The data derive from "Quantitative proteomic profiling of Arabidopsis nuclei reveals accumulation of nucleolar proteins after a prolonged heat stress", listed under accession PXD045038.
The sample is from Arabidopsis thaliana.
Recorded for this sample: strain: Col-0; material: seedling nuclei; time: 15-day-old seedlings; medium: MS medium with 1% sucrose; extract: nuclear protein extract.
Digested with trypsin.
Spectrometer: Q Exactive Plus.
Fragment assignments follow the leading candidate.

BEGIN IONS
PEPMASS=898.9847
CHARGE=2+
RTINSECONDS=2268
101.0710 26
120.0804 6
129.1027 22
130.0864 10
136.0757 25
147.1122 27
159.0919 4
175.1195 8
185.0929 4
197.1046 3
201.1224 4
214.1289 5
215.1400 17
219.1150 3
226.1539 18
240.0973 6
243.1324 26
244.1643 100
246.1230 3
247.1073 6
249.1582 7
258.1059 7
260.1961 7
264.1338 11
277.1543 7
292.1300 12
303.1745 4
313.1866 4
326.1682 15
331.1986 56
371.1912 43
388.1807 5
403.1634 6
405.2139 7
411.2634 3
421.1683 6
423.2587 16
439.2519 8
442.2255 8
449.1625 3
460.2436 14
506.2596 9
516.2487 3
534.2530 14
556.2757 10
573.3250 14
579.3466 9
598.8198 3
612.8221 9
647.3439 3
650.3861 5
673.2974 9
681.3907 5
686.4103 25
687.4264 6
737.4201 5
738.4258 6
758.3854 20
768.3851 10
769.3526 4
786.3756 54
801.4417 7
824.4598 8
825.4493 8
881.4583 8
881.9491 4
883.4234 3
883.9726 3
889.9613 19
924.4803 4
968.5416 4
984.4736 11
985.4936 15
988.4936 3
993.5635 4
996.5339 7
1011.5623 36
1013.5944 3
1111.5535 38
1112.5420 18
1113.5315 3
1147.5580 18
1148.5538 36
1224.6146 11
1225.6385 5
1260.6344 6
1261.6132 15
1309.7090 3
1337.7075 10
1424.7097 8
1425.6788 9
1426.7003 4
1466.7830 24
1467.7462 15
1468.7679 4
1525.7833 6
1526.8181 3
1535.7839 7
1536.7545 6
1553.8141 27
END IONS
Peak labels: 129.1027 y1-H2O; 130.0864 y1-NH3; 147.1122 y1; 185.0929 int(SP); 197.1046 b2-NH3; 214.1289 b2; 226.1539 y2-H2O; 244.1643 y2; 313.1866 y3-H2O; 331.1986 y3; 442.2255 b9²⁺; 460.2436 y4; 556.2757 b11²⁺; 573.3250 y5; 612.8221 b12²⁺; 673.2974 b7; 686.4103 y6; 768.3851 b8-H2O; 769.3526 b8-NH3; 786.3756 b8; 801.4417 y7; 883.4234 b9; 889.9613 p-H2O²⁺; 993.5635 y9-H2O; 996.5339 b10; 1011.5623 y9; 1111.5535 b11; 1224.6146 b12; 1337.7075 b13; 1466.7830 b14; 1526.8181 y14; 1535.7839 b15-H2O; 1536.7545 b15-NH3; 1553.8141 b15
Likeliest peptide: GRGSSNNIPIDILESPK
Chance of being right: 99%
Runners-up: none
Theoretical neutral mass: 1795.9428 Da | Precursor error: +6.7 ppm | Bond coverage: 12 of 16 | Order not fixed by the main ion series: G1-R2, S4-N7
Likely co-fragmented peptide: LEQYIYC[Carbamidomethyl]SSAGVYLK, charge 2, m/z 897.44; its peaks: 243.1324 b2; 260.1961 y2; 371.1912 b3; 423.2587 y3; 534.2530 b4; 647.3439 b5; 650.3861 y6; 737.4201 y7; 1260.6344 y11